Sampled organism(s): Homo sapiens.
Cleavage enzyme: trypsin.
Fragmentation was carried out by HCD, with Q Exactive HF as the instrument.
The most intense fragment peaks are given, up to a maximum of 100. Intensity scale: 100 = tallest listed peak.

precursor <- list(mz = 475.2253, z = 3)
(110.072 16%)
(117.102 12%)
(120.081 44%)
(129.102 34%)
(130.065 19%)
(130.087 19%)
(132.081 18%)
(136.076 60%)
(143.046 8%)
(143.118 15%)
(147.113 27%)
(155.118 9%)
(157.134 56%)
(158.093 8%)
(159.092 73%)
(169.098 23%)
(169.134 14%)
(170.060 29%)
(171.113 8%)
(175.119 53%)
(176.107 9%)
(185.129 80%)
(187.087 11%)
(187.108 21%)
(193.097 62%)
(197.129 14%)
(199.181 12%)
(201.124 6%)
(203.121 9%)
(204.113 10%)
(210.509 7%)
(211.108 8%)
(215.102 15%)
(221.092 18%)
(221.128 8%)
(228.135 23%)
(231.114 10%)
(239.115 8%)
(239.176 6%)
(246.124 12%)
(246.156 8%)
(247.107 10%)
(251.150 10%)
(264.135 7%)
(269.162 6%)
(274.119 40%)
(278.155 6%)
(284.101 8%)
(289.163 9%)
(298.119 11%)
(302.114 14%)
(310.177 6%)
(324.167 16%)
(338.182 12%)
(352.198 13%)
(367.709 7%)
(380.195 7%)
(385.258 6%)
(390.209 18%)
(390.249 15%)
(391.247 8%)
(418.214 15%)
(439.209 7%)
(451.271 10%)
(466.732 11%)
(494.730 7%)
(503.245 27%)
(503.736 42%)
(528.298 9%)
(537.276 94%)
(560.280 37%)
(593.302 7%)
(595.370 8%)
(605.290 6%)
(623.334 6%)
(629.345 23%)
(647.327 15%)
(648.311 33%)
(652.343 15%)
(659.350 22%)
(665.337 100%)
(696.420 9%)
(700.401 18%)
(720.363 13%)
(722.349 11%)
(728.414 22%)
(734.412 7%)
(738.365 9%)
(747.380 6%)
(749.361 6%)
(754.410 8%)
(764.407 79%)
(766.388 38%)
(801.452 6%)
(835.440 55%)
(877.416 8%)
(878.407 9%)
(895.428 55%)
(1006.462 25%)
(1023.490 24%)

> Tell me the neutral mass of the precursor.
The m/z less the proton mass (1.00728), all multiplied by 3, is 1422.654 Da.

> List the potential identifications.
VDWQENDFSKR, probability 0.99

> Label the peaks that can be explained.
120.08 imm(F); 158.09 y1-NH3; 159.09 imm(W); 175.12 y1; 187.11 a2; 215.10 b2; 269.16 y4^2+; 390.25 y3; 439.21 y7-H2O^2+; 503.25 y8-H2O^2+; 503.74 y8-NH3^2+; 605.29 y9^2+; 652.34 y5; 749.36 y6-NH3; 766.39 y6; 877.42 y7-H2O; 878.41 y7-NH3; 895.43 y7; 1006.46 y8-NH3; 1023.49 y8

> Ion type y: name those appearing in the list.
y1, y3, y4, y5, y6, y7, y8 and y9.